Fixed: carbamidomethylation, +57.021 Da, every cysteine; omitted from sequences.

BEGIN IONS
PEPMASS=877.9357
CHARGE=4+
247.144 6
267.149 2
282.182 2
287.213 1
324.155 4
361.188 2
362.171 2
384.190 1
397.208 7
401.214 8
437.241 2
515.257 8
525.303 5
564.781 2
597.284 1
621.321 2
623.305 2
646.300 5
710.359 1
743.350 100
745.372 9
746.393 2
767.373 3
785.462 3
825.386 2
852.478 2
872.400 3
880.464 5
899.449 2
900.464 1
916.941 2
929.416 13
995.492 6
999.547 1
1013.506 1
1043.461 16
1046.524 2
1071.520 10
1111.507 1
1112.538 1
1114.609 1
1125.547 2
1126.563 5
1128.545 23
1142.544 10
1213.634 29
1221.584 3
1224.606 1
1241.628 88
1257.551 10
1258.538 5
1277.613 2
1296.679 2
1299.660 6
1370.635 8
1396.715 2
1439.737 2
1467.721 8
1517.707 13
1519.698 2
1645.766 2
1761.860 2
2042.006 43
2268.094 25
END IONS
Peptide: VFDGLGRPNDGLPEPIADKFLDVNGEPMNPER (prob. 0.99)
Calculated monoisotopic mass: 3507.7093 Da | Error: +1.3 ppm | Bonds covered: 16 of 31 | Protein's organism: Nitrososphaera viennensis | Observed mass: 3507.714 Da | Order not shown by the fragments: V1-F2, G4-D10, P13-E14, P15-K19, D22-V23, P30-R32
Peaks accounted for: 247.14 (b(2)+) | 282.18 (internal-PIA) | 324.16 (internal-PEP) | 362.17 (b(3)+) | 384.19 (y(3)-NH3+) | 397.21 (internal-GLPE) | 401.21 (y(3)+) | 437.24 (internal-LPEP) | 515.26 (y(4)+) | 525.30 (internal-PIADK) | 564.78 (b(11)++) | 621.32 (b(12)++) | 623.31 (internal-PEPIAD) | 646.30 (y(5)+) | 743.35 (y(6)+) | 872.40 (y(7)+) | 929.42 (y(8)+) | 1043.46 (y(9)+) | 1071.52 (b(10)+) | 1111.51 (b(11)-NH3+) | 1125.55 (y(20)-H2O++) | 1128.55 (b(11)+) | 1213.63 (a(12)+) | 1224.61 (b(12)-NH3+) | 1241.63 (b(12)+) | 1257.55 (y(11)+) | 1370.64 (y(12)+) | 1439.74 (a(14)+) | 1467.72 (b(14)+) | 1517.71 (y(13)+) | 2042.01 (y(18)+) | 2268.09 (y(20)+)

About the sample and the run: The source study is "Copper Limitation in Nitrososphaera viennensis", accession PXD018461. Taxonomy: Nitrososphaera viennensis EN76. Proteins were digested with trypsin. What were the spectra measured on? Q Exactive Plus. Multiply charged fragments may be listed at their singly charged m/z, since the data were charge-deconvoluted.